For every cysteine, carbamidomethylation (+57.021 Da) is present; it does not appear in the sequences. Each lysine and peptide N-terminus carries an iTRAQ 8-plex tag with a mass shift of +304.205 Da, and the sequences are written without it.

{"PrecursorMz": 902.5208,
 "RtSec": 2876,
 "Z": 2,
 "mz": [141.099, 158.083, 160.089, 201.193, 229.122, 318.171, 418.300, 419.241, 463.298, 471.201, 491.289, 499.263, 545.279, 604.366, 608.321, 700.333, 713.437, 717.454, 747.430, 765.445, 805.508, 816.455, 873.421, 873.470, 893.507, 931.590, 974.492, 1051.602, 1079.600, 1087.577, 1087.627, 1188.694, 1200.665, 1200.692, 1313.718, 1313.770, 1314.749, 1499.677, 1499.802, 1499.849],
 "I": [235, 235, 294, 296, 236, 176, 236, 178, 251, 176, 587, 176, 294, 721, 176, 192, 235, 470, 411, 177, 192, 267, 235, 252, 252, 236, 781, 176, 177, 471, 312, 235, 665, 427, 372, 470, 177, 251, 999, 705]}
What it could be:
1. WLLLTGISAQQNR	confident
Modifications: only the fixed ones | Calculated mass: 1803.0310 Da | Precursor mass error: -2.2 ppm | Matched intensity: 41% | Cleavages seen: 6 of 12 | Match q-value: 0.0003 | Precursor neutral mass: 1803.027 Da | Stretches of unproven order: G6-A9, Q10-R13
Peak identities:
- 974.492: y9
- 604.366: b2
- 1200.665: y11
- 491.289: b1
- 1087.577: y10
- 717.454: b3
- 1313.770: y12
- 545.279: y4
- 873.470: y8
- 893.507: precursor-H2O(2+)
- 463.298: a1
- 931.590: b5

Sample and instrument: Biological source: Mus musculus. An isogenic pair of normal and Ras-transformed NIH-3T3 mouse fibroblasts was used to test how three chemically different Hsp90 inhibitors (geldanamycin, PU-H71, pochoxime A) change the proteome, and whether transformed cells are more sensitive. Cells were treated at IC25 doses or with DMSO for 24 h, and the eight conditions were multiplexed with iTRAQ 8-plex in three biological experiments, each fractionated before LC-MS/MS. Sample details: material: cultured fibroblast cells; time: 24 h treatment; medium: DMEM with 10% fetal bovine serum; mixed in run: normal NIH-3T3 and Ras-transformed NIH-3T3 cells treated with vehicle (DMSO), geldanamycin, PU-H71 or pochoxime A. Digest: trypsin. Acquisition instrument: TripleTOF 5600.